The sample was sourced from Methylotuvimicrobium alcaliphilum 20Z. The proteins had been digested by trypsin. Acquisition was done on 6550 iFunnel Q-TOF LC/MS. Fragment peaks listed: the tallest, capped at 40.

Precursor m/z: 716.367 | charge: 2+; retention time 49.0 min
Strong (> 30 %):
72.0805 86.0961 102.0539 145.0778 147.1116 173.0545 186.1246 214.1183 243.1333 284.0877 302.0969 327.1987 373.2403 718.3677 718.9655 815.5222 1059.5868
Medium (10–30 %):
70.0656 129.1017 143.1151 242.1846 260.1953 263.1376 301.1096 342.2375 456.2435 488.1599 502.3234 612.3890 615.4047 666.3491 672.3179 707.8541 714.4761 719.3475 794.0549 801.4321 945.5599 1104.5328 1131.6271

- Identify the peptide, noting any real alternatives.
  N(deam)GEADETVLELIK - high, 98%

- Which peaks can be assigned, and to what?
  72.0805 V immonium | 86.0961 L/I immonium | 102.0539 E immonium | 129.1017 y1-H2O | 147.1116 y1 | 173.0545 b2 | 242.1846 y2-H2O | 243.1333 internal-LE | 260.1953 y2 | 284.0877 b3-H2O | 302.0969 b3 | 488.1599 b5 | 502.3234 y4 | 615.4047 y5 | 707.8541 parent-NH3^2+ | 714.4761 y6 | 815.5222 y7 | 1059.5868 y9

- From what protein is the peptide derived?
  Uncharacterized protein (MEALZ_1979, G4T312), residues 57 to 69.